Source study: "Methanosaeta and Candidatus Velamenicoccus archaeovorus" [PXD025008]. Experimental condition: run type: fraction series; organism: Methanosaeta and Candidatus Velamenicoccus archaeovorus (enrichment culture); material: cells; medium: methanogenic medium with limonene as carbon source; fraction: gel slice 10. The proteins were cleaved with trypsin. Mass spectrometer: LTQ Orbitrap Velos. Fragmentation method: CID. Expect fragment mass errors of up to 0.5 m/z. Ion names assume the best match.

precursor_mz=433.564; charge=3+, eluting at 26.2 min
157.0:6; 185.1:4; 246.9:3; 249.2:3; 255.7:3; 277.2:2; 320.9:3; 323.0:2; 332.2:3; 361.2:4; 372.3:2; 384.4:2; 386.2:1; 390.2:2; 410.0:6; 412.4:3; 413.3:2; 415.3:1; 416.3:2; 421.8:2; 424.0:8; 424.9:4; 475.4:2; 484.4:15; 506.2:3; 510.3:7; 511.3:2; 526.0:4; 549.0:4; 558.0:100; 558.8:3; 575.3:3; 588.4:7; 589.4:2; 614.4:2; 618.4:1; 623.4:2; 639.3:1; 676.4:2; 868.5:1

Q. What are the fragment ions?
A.
510.3: y4
255.7: y4++
623.4: y5
484.4: y9++
558.0: y10++
185.1: b2
332.2: b3
589.4: b6
676.4: b7
511.3: y4 iso1

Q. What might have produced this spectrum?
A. AIM(+15.99)VTGSLPEHK, almost certain